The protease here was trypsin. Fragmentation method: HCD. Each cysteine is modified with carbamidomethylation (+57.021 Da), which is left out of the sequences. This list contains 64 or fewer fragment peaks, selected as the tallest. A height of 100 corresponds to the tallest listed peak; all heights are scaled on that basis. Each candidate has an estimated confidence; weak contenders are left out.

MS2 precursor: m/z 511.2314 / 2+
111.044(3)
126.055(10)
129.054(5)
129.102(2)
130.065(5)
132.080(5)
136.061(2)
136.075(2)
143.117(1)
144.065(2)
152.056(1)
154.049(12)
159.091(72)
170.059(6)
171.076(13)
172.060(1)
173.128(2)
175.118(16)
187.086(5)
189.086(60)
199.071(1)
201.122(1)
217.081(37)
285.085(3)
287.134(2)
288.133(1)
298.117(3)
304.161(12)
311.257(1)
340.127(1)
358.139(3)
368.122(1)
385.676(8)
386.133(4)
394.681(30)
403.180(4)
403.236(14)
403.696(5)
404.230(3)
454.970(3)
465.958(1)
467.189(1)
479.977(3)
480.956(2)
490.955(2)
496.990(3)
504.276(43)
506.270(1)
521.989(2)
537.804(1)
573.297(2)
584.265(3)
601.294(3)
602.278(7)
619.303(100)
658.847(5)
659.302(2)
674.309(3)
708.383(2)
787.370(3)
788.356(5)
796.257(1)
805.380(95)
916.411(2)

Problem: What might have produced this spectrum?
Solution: SEWN(+0.98)TVER (very high)

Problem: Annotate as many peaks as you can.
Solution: imm W at 159.091, int TV-CO at 173.128, y(1)+ at 175.118, a(2)+ at 189.086, b(2)-H2O+ at 199.071, int TV at 201.122, b(2)+ at 217.081, y(2)-NH3+ at 287.134, y(2)+ at 304.161, y(6)-NH3++ at 394.681, y(4)+ at 504.276, y(5)-H2O+ at 601.294, y(5)-NH3+ at 602.278, y(5)+ at 619.303, y(6)-H2O+ at 787.370, y(6)-NH3+ at 788.356, y(6)+ at 805.380, y(7)-H2O+ at 916.411

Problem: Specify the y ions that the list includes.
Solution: y1, y2, y4, y5 and y6.